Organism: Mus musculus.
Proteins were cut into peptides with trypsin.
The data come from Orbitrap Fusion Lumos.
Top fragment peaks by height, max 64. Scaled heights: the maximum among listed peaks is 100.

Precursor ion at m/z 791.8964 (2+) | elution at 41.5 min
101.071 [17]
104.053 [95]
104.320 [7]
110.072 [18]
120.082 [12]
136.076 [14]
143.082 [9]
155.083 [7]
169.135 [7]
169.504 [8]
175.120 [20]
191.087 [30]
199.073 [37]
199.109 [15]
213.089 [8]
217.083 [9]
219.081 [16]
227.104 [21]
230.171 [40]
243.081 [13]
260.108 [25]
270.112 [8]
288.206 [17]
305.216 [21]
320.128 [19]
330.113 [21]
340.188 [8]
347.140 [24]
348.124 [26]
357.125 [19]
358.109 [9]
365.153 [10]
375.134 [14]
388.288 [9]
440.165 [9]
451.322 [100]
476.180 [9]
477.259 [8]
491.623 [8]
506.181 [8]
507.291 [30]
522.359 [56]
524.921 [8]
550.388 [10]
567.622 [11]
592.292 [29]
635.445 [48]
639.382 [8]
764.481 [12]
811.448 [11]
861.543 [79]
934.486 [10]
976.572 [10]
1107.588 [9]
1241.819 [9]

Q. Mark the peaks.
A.
451.322	y1
522.359	y2
635.445	y3
764.481	y4
861.543	y5
976.572	y6
217.083	b2
348.124	b3
476.180	b4
199.073	b2-18
330.113	b3-18
320.128	a3
191.087	int(SM-28)
199.109	int(PE-28)
213.089	int(DP)
219.081	int(SM)
227.104	int(PE)
260.108	int(MQ)
340.188	int(PEL)
347.140	int(SMQ)
375.134	int(QMD)
101.071	imm. Q
104.053	imm. M
305.216	intact tag

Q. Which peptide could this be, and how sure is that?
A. [Acetyl]-SSMQMDPELAK[TMTpro] - 99%

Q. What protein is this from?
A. Protein AAR2 homolog (Aar2, Q9D2V5), residues 2 to 12.